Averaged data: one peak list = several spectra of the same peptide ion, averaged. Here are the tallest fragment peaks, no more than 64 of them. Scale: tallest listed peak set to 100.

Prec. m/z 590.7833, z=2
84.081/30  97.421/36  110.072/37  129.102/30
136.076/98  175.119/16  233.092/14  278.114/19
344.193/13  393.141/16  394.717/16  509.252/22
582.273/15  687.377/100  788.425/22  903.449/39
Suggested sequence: YNDTPEKASR
Match probability: 99%
Chemical formula: C49H77N15O19
Intensity explained: 78%
Bond coverage: 5 of 9
From protein: 3-oxoacyl-[acyl-carrier-protein] synthase 1 (fabB, P0A953)
Location: 211-220
Order not fixed by the main ion series: P5-S9
Peak annotations: immonium K-NH3 at 84.081; immonium Y at 136.076; y1 at 175.119; b2 at 278.114; y6 2+ at 344.193; b3 at 393.141; y7 2+ at 394.717; y9 2+ at 509.252; p-NH3 2+ at 582.273; y6 at 687.377; y7 at 788.425; y8 at 903.449

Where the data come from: Organism(s): Escherichia coli. Fragmentation technique: HCD.